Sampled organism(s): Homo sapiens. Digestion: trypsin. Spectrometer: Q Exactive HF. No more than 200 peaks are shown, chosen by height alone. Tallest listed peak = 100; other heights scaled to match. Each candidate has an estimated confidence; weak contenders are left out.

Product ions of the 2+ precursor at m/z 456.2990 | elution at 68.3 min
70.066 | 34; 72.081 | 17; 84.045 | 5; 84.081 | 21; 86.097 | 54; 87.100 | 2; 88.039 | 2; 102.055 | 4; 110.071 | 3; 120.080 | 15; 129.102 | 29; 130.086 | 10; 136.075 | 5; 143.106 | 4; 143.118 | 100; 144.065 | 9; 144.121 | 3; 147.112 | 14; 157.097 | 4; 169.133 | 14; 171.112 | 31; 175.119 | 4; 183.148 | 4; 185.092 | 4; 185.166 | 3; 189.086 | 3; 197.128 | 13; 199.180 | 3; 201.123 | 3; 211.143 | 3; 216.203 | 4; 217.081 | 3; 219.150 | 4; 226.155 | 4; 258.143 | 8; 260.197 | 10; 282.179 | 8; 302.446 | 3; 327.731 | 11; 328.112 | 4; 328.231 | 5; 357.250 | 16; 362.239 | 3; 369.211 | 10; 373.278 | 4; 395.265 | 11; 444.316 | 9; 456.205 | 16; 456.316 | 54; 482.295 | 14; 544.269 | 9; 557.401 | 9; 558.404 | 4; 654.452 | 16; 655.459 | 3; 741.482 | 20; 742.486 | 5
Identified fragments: 70.066 Imm-P | 84.081 Imm-K-NH3 | 86.097 Imm-L/I | 87.100 Imm-L/I M+1 | 129.102 y1-H2O+ | 130.086 y1-NH3+ | 143.118 a2+ | 144.121 a2+ M+1 | 147.112 y1+ | 157.097 int. SP-CO | 171.112 b2+ | 183.148 int. PL-CO | 185.092 int. SP | 201.123 int. IS | 211.143 int. PL | 258.143 b3+ | 260.197 y2+ | 282.179 int. PLA | 327.731 y6++ | 328.231 y6++ M+1 | 362.239 y7-H2O++ | 369.211 int. SPLA | 373.278 y3+ | 395.265 int. PLAL | 444.316 y4+ | 557.401 y5+ | 558.404 y5+ M+1 | 654.452 y6+ | 655.459 y6+ M+1 | 741.482 y7+ | 742.486 y7+ M+1
Assignment: GISPLALIK, probability 99%
Modifications: none | Backbone bonds with an ion: 7 of 8 | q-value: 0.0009 | From protein: Apolipoprotein B-100 (APOB, P04114) | Protein positions: 221-229 | Cleavage: one end was not made by the enzyme